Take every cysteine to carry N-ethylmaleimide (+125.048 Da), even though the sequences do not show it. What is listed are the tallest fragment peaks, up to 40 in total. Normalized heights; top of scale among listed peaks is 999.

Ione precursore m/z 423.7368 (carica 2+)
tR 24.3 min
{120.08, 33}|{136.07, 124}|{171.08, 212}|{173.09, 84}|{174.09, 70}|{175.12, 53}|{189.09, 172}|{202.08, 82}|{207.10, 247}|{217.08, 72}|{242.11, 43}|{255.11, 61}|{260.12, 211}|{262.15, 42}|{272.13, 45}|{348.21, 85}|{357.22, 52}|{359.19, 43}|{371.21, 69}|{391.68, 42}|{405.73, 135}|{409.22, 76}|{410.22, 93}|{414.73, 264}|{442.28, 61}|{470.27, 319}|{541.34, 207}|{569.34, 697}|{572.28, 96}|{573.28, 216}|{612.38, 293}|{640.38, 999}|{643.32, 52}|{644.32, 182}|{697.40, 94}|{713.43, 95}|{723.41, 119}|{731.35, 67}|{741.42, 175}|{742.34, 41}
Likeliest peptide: DRVVVATS
Conf.: 99%
Mods: none | Elemental formula: C35H63N11O13 | Precursor error: -1.9 ppm | Matched intensity: 68% | Backbone bonds with an ion: 5 of 7 | Precursor neutral mass: 845.459 Da | Termini: one end was not made by the enzyme | Order taken from the database: D1-R2
Identified fragments: 207.10 = y2 | 272.13 = b2 | 470.27 = b4 | 569.34 = b5 | 640.38 = b6 | 741.42 = b7 | 189.09 = y2-18 | 260.12 = y3-18 | 359.19 = y4-18 | 713.43 = y7-18 | 357.22 = y7-18^2 | 255.11 = b2-17 | 723.41 = b7-18 | 442.28 = a4 | 541.34 = a5 | 612.38 = a6 | 414.73 = precursor-18^2 | 173.09 = AT internal

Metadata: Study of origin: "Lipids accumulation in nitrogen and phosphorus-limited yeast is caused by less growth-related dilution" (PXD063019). Species in the dataset: Yarrowia lipolytica and Rhodotorula toruloides. Recorded for this sample: strain: IFO0880; material: cells; method: label-free data-dependent acquisition, Orbitrap Fusion Lumos. Protease: trypsin. Fragmented using HCD.